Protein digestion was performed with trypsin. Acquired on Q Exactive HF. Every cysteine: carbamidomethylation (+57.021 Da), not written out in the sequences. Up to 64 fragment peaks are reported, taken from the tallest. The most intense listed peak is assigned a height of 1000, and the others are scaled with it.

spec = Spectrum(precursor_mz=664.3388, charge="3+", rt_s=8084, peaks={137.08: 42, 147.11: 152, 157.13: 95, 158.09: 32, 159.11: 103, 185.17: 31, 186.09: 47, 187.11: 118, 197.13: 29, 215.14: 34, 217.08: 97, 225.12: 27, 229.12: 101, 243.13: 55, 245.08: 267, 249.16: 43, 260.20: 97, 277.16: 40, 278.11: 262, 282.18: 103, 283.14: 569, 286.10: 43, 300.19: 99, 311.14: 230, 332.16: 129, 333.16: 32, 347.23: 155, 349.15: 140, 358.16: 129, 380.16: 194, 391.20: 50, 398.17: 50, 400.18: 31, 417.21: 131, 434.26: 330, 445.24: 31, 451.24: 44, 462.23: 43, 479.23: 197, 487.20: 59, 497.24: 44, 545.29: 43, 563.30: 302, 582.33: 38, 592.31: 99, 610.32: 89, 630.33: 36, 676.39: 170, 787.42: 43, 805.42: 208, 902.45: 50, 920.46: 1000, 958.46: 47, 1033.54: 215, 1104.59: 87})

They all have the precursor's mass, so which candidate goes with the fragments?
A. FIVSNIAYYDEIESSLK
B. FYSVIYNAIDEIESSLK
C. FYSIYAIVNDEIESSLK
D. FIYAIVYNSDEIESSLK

The answer is B, FYSVIYNAIDEIESSLK. Compare the matched b and y ions: 8 for A, 15 for B, 10 for C and 8 for D.

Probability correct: 99%
Fragment ions: y1 147.11; int(NA-CO) 158.09; int(SV-CO) 159.11; int(NA) 186.09; int(SV) 187.11; int(EI-CO) 215.14; int(ES) 217.08; int(EI-H2O) 225.12; int(ID) 229.12; int(EI) 243.13; int(DE) 245.08; int(IY-CO) 249.16; y2 260.20; int(IY) 277.16; int(YN) 278.11; int(SVI-H2O) 282.18; a2 283.14; int(SVI) 300.19; b2 311.14; y3 347.23; int(YNA) 349.15; int(IDE) 358.16; b3-H2O 380.16; int(IYN) 391.20; b3 398.17; y4 434.26; int(IYNA) 462.23; b4-H2O 479.23; int(DEIE) 487.20; b4 497.24; y5-H2O 545.29; y5 563.30; a5 582.33; b5-H2O 592.31; b5 610.32; y6 676.39; y7-H2O 787.42; y7 805.42; y8-H2O 902.45; y8 920.46; b8 958.46; y9 1033.54; y10 1104.59